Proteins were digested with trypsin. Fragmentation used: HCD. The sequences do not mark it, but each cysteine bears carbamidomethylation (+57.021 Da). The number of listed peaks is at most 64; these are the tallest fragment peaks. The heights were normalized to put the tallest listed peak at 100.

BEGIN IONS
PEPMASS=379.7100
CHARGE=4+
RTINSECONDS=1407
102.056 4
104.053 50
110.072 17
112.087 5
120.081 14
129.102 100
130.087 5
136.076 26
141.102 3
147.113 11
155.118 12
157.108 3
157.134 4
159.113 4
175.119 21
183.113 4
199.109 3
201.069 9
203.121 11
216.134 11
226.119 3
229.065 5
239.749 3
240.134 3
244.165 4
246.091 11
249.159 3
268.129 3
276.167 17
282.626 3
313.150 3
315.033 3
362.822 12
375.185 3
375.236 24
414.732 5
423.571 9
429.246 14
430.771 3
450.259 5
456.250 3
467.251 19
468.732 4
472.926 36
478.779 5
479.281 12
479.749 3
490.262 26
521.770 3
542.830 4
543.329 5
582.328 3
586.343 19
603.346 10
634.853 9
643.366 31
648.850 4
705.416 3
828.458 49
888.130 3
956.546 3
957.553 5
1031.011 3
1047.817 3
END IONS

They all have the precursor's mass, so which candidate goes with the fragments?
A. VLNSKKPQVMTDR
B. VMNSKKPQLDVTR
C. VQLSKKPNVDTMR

The answer is B. Totals of matched b and y ions: 3 for A, 14 for B and 2 for C.

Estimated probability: 90%
Fragment annotation:
175.119 y(1)
276.167 y(2)
375.236 y(3)
490.262 y(4)
603.346 y(5)
828.458 y(7)
414.732 y(7)^2+
956.546 y(8)
478.779 y(8)^2+
542.830 y(9)^2+
586.343 y(10)^2+
643.366 y(11)^2+
429.246 y(11)^3+
472.926 y(12)^3+
157.108 y(1)-H2O
634.853 y(11)-NH3^2+
203.121 a(2)
216.134 internal SK
226.119 internal PQ
246.091 internal MN
104.053 immonium M
112.087 immonium R-NH3
543.329 y(9)^2+ isotope